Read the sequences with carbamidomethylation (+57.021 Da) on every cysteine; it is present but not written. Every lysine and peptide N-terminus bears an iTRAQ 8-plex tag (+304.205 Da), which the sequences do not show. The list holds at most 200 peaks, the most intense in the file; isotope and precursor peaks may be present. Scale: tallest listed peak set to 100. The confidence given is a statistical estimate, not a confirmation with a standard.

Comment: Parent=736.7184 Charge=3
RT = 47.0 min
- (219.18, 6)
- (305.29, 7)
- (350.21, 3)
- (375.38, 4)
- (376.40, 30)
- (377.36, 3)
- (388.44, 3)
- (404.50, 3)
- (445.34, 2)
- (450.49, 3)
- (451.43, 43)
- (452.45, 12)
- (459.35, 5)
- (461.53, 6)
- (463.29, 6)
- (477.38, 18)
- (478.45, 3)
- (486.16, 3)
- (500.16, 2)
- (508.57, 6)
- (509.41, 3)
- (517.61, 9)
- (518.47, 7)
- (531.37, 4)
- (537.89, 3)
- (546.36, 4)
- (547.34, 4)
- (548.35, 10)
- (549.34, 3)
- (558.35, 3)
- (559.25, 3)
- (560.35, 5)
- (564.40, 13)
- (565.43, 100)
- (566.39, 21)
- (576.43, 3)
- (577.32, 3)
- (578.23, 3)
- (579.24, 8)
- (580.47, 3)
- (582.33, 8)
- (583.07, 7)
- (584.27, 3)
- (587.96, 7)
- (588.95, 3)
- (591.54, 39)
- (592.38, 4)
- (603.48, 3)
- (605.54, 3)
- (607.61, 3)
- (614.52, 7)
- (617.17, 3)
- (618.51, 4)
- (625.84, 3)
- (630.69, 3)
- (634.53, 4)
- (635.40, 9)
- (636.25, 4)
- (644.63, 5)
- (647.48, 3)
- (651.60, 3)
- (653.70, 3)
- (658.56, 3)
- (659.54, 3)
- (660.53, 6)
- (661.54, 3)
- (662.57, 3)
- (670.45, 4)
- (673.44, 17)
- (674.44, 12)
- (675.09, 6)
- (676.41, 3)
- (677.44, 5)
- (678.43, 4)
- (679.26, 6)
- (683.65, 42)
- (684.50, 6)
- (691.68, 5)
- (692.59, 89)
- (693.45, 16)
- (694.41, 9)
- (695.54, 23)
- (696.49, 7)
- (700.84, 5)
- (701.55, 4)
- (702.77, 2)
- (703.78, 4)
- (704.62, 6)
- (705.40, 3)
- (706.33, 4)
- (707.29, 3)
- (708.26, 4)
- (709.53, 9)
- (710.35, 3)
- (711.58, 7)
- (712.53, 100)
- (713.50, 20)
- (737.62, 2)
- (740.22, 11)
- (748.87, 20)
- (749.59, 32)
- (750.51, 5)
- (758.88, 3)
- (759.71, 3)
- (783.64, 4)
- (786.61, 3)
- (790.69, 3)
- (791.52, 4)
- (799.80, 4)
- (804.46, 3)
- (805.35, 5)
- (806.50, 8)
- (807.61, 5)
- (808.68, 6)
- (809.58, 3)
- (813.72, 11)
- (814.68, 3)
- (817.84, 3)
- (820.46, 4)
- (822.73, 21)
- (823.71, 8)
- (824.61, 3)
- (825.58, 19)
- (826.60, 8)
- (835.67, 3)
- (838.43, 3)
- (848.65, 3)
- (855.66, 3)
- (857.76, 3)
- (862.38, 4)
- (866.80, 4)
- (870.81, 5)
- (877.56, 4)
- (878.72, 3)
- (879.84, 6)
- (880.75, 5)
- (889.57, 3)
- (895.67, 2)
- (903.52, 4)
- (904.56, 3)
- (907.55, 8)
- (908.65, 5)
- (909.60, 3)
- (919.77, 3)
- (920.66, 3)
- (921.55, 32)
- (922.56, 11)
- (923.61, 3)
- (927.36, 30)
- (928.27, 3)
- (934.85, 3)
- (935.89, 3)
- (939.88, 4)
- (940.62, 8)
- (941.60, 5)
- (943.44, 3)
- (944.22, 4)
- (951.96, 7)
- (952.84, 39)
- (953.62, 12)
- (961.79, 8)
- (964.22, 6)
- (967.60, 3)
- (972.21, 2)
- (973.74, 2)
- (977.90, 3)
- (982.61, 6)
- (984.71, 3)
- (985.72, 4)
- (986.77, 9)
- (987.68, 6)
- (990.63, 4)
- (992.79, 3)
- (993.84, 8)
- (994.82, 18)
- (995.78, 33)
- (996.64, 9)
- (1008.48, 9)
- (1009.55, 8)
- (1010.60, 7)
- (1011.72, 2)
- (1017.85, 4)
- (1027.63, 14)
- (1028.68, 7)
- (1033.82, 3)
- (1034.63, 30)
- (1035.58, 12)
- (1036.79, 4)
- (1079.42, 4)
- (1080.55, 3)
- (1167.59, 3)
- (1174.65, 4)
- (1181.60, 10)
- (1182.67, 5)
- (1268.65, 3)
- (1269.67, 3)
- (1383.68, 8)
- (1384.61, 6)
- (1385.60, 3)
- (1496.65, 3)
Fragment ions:
* 451.43 = y1 +K
* 565.43 = y2 +N
* 712.53 = y3 +F
* 825.58 = y4 +L
* 940.62 = y5 +D
* 1027.63 = y6 +S
* 1174.65 = y7 +M(ox)
* 376.40 = b1 +A
* 477.38 = b2 +T
* 564.40 = b3 +S
* 806.50 = b6 +QGG
* 921.55 = b7 +D
* 1034.63 = b8 +L
* 1181.60 = b9 +M(ox)
* 591.54 = b9²⁺
* 1268.65 = b10 +S
* 1383.68 = b11 +D
* 692.59 = b11²⁺
* 748.87 = b12²⁺ +L
* 822.73 = b13²⁺ +F
* 548.35 = y2-NH3
* 695.54 = y3-NH3
* 582.33 = b9-H2O²⁺
* 683.65 = b11-H2O²⁺
* 740.22 = b12-H2O²⁺
* 813.72 = b13-H2O²⁺
* 377.36 = b1+i
* 452.45 = y1+i
* 478.45 = b2+i
* 549.34 = y2-NH3+i
* 566.39 = y2+i
* 696.49 = y3-NH3+i
* 713.50 = y3+i
* 826.60 = y4+i
* 941.60 = y5+i
* 1028.68 = y6+i
* 1035.58 = b8+i
* 1182.67 = b9+i
* 1384.61 = b11+i
Likeliest peptide: ATSQGGDLM(ox)SDLFNK - 99%
Modified residues: oxidation on M9
Calculated mass: 2207.1354 Da
Matched intensity: 49%
Bonds covered: 12 of 14
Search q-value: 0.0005
Precursor neutral mass: 2207.133 Da
Residues whose order the peaks leave open: Q4-G6

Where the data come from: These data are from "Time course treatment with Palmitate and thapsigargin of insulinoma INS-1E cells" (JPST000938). Source species: Rattus rattus. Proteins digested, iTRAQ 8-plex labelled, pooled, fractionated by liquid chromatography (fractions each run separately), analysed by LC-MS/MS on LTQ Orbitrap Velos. Conditions of this sample: material: INS-1E insulinoma cells; strain: INS-1E. Peptides were produced with trypsin as the protease. Measured on LTQ Orbitrap Velos (CID). MS2 resolution: low (0.5 m/z tolerance).